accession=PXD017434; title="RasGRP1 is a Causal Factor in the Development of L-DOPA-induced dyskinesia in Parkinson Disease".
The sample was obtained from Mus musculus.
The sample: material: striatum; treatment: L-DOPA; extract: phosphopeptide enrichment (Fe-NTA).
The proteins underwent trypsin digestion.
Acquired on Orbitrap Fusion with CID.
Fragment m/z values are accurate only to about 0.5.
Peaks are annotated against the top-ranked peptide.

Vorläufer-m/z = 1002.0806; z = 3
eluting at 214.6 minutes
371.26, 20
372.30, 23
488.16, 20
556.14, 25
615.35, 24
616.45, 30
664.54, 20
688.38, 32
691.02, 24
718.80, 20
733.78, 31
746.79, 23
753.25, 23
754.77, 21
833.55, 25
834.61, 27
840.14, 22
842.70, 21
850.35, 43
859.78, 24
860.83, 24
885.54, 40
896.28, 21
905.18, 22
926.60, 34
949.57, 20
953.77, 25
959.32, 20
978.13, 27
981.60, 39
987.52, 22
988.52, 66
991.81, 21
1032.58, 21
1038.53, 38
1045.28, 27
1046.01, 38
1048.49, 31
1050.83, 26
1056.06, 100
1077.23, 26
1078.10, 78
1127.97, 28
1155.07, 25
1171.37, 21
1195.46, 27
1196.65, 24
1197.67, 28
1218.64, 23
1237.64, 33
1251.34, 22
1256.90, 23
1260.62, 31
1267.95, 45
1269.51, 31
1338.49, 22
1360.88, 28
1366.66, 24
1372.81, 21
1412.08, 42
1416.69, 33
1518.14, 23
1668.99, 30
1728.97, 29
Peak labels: y(3) 371.26, y(5) 615.35, y(7) 833.55, y(22)(2+) 1197.67, b(10) 753.25, b(16) 1269.51, b(17)(2+) 718.80, b(20)(2+) 905.18, b(25)(2+) 1195.46, y(17)-H3PO4(2+) 978.13, b(17)-H3PO4 1338.49
Peptide: [Acetyl]-AAAAAAAAAAAAGDSDS[Phospho]WDADTFSMEDPVR
Est. probability: 45%
Lower-ranked matches: [Acetyl]-AAAAAAAAAAAAGDS[Phospho]DSWDADTFSMEDPVR, probability 35%; something else, probability 20%
Positional isomers that this scan does not fully resolve.
From protein: Eukaryotic translation initiation factor 3 subunit J-B (Eif3j2, Q66JS6)
Measured neutral mass: 3003.220 Da